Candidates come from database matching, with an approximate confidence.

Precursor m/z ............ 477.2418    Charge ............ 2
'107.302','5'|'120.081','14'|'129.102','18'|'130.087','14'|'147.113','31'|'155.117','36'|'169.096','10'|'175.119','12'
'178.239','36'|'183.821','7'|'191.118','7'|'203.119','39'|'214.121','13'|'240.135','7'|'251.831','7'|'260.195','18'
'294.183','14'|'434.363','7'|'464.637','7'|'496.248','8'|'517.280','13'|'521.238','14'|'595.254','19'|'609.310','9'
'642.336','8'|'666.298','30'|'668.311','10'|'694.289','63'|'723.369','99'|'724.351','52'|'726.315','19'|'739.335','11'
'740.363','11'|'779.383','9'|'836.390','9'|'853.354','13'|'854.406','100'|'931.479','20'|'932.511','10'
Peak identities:
129.102,y1-H2O
130.087,y1-NH3
147.113,y1
203.119,a2
260.195,y2
609.310,y5
694.289,b6
723.369,y6
836.390,y7-H2O
854.406,y7
Candidates:
1. VMNTPEIK and a sodium ion in place of a proton (+21.982 Da), position not fixed by the fragments - high
Source protein: PrxR (A0A0A7U1B7)
Precursor neutral mass: 952.469 Da

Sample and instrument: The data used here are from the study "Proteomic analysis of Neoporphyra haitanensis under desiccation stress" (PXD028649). Sample species: Pyropia haitanensis. The sample: material: thalli; treatment: hydrated (control). Digestion: trypsin. MS2 spectra: HCD, acquired on Orbitrap Fusion Lumos.